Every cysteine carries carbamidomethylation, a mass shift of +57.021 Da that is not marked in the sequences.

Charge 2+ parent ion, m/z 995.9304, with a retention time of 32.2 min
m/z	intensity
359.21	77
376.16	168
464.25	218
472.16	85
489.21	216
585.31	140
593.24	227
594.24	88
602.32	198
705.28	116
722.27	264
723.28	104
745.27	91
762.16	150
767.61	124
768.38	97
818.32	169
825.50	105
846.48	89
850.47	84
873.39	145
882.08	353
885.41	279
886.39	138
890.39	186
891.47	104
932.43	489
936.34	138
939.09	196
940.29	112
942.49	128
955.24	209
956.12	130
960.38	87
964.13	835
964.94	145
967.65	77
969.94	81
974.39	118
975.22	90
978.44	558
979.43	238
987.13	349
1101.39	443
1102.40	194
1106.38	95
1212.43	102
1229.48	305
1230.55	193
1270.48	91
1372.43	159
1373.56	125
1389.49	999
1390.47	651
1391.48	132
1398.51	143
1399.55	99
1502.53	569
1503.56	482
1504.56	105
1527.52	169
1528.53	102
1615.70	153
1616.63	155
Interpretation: NNM[+15.9949]ILCQTDYEEGLM[+15.9949]K (confidence 99%)
Mods: oxidation on M3 and oxidation on M15
Theoretical neutral mass: 1989.8482 Da
Matched intensity: 67%
Bonds covered: 11 of 15
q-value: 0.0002
Residues the ladder does not order: T8-D9, G13-K16
Peak assignments:
359.21  b3-NH3
376.16  b3
464.25  y4
472.16  b4-NH3
489.21  b4
585.31  b5-NH3
593.24  y5
594.24  y5 iso1
602.32  b5
705.28  y6-NH3
722.27  y6
723.28  y6 iso1
745.27  b6-NH3
762.16  b6
873.39  b7-NH3
882.08  y14²⁺
885.41  y7
886.39  y7 iso1
890.39  b7
891.47  b7 iso1
939.09  y15²⁺
974.39  b8-NH3
975.22  b8-NH3 iso1
987.13  p-H2O²⁺
1101.39  y9
1102.40  y9 iso1
1106.38  b9
1212.43  y10-NH3
1229.48  y10
1230.55  y10 iso1
1389.49  y11
1390.47  y11 iso1
1398.51  b11
1399.55  b11 iso1
1502.53  y12
1503.56  y12 iso1
1527.52  b12
1528.53  b12 iso1
1615.70  y13
1616.63  y13 iso1

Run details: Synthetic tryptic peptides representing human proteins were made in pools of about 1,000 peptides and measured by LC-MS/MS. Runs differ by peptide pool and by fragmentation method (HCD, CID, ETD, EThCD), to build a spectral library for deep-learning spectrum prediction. Sample conditions: run type: standard; material: synthetic tryptic peptide pool. Acquisition: CID on Orbitrap Fusion ETD. The fragment scans are low resolution (about ±0.5 m/z). Sample: chemically synthesised peptides.